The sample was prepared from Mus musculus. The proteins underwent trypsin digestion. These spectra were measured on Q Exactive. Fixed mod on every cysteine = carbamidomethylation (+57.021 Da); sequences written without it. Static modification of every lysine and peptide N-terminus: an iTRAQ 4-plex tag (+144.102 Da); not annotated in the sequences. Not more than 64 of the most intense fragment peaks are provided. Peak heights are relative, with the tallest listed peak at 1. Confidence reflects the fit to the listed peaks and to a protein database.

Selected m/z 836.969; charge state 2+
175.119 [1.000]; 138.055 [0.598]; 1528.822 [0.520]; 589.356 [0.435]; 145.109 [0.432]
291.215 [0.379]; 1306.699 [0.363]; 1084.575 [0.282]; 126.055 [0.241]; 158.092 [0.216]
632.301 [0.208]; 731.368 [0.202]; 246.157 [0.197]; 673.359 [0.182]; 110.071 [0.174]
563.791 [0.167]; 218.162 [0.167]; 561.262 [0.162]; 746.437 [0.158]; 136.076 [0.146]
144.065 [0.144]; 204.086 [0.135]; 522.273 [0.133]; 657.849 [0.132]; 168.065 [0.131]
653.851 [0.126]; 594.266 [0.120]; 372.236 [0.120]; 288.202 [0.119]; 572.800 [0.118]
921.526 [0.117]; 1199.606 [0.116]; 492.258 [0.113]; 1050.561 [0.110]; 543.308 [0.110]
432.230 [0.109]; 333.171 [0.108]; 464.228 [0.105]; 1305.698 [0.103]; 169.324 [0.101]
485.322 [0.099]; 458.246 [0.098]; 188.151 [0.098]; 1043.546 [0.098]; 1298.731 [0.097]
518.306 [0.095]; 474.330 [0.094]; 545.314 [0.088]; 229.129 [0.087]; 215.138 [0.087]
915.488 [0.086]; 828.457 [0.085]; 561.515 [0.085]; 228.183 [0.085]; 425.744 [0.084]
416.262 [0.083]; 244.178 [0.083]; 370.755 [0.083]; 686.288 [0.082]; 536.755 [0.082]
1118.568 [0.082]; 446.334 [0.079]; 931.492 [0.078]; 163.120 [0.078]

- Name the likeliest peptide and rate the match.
  GKDYYQTLGLAR
Est. probability: 99%

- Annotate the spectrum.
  [(175.119, "y1"), (589.356, "b3"), (145.109, "whole tag"), (1084.575, "y9"), (158.092, "y1-NH3"), (246.157, "y2"), (563.791, "b7-H2O++"), (136.076, "imm(Y)"), (522.273, "b6++"), (657.849, "b9++"), (572.800, "b7++"), (921.526, "y8"), (1199.606, "y10"), (1043.546, "b6"), (474.330, "b2"), (229.129, "y2-NH3"), (915.488, "b5"), (828.457, "precursor-NH3++"), (416.262, "y4"), (446.334, "a2")]

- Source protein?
  DnaJ homolog subfamily B member 1 (Dnajb1, Q9QYJ3), residues 2 to 13.

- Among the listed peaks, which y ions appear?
  y1, y2, y4, y8, y9 and y10.

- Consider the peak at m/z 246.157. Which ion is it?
  It is y2 at m/z 246.157: the last 2 residues (AR), charge 1+.